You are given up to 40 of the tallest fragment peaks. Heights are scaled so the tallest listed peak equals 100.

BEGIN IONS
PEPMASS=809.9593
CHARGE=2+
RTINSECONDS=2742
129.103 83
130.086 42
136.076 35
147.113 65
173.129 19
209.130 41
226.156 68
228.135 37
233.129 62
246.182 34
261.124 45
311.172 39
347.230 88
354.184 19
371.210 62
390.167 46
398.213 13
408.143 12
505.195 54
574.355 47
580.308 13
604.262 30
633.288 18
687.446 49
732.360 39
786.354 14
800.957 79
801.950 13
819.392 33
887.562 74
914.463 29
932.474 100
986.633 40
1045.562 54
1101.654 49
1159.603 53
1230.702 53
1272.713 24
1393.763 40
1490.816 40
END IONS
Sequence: KPYEDVSIINITVK
Confidence: 99%
Modifications: none | Formula: C74H123N17O23 | Precursor mass error: +3.9 ppm | Explained intensity: 92% | Protein match: Peptidylprolyl isomerase domain and WD repeat-containing protein 1 (PPWD1, Q96BP3) | Species: Homo sapiens | Residues whose order the peaks leave open: none
Peak annotations:
y1-H2O	129.103
y1-NH3	130.086
imm Y	136.076
y1	147.113
b2-NH3	209.130
b2	226.156
int IN	228.135
int PY-CO	233.129
y2	246.182
int PY	261.124
y3	347.230
b3-H2O	371.210
int PYE	390.167
int YED	408.143
int PYED	505.195
y5	574.355
b10(2+)	580.308
int PYEDV	604.262
b5	633.288
y6	687.446
b6	732.360
prec-H2O(2+)	800.957
b7	819.392
y8	887.562
b8-H2O	914.463
b8	932.474
y9	986.633
b9	1045.562
y10	1101.654
b10	1159.603
y11	1230.702
y12	1393.763
y13	1490.816

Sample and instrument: The sample was obtained from Homo sapiens. Peptide fragmentation: HCD.